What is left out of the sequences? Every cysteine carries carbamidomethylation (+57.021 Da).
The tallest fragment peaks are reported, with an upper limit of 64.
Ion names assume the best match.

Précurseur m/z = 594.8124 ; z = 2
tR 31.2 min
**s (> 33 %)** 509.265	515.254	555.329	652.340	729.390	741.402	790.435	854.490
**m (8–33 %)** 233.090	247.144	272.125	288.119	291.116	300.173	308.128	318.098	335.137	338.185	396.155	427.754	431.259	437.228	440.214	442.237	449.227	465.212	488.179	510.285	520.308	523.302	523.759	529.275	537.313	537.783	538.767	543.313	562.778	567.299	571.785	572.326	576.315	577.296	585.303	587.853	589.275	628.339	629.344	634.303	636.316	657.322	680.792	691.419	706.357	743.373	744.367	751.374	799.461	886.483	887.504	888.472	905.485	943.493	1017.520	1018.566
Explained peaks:
* 741.40 = y6
* 854.49 = y7
* 555.33 = y5
* 335.14 = b3
* 442.24 = y4
* 634.30 = b5
* 427.75 = y7^2
* 537.31 = y5-H2O
Match: GNYLWLAHSK - fairly confident
Formula: C56H81N15O14; Matched intensity: 23%; Cleavages seen: 4 of 9; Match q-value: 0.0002

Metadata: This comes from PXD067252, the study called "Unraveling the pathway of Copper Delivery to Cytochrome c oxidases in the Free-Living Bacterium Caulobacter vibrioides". The sample under study is from Caulobacter vibrioides NA1000. Recorded for this sample: strain: NA1000; material: whole cells. Digestion: trypsin. Mass spectrometer: timsTOF Pro.